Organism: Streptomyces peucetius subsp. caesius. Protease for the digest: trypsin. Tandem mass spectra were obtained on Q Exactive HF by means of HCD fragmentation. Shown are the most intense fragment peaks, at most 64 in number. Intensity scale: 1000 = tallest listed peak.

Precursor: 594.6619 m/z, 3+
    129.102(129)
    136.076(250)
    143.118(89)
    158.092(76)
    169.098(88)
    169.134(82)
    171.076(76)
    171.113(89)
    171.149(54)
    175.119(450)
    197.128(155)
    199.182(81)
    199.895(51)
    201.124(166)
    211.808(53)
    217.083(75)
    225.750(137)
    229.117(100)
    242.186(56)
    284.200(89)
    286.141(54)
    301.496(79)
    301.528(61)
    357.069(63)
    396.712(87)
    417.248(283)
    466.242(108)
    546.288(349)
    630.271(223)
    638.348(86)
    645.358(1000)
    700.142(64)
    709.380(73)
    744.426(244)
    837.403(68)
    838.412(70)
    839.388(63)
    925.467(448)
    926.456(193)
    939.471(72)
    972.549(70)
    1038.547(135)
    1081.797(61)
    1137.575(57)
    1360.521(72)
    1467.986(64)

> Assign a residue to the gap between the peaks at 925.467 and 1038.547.
The separation is 113.080, consistent with leucine or isoleucine (L/I) at residue mass 113.084.

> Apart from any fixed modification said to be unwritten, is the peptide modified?
Nope.

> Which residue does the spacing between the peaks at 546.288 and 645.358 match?
Delta = 99.070; match: valine (V) (residue mass 99.068).

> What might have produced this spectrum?
VPVPTGSATDLVVELER
Certainty: very strong, 99%

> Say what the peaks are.
y1-NH3 (158.092), a2 (169.134), y1 (175.119), b2 (197.128), internal DL-CO (201.124), internal TD (217.083), internal DL (229.117), y3 (417.248), y4 (546.288), b7 (638.348), y5 (645.358), y6 (744.426), b10 (925.467), y8 (972.549), b11 (1038.547)